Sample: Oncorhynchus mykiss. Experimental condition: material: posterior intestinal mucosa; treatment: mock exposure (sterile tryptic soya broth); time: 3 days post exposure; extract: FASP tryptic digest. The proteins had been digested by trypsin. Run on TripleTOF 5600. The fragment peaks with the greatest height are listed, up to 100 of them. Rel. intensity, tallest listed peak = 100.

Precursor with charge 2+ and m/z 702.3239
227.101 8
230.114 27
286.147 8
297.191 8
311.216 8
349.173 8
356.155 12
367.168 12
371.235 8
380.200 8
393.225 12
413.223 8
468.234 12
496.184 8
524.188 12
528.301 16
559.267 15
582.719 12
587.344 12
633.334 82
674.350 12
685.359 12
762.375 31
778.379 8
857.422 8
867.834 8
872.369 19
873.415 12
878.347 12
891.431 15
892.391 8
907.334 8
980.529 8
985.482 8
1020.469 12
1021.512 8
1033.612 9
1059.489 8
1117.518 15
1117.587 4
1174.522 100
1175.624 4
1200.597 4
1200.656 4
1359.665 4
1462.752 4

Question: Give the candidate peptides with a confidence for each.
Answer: TQGPEEEPPTYR
Confidence: 99%

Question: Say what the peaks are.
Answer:
633.334	y5
762.375	y6 +E
891.431	y7 +E
1020.469	y8 +E
1117.518	y9 +P
559.267	y9^2+
1174.522	y10 +G
230.114	b2 +TQ
873.415	y7-H2O
367.168	b4-NH3

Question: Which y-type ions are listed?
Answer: y5, y6, y7, y8, y9 and y10.

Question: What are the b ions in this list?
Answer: b2.

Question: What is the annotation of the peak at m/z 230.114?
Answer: The ion at m/z 230.114 is b2, corresponding to the first 2 residues (TQ), charge 1+.

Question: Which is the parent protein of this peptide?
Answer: Cation-dependent mannose-6-phosphate receptor (m6pr, A0A8C7RZK7), residues 249 to 260 (not unique: other genes encoding it, 3).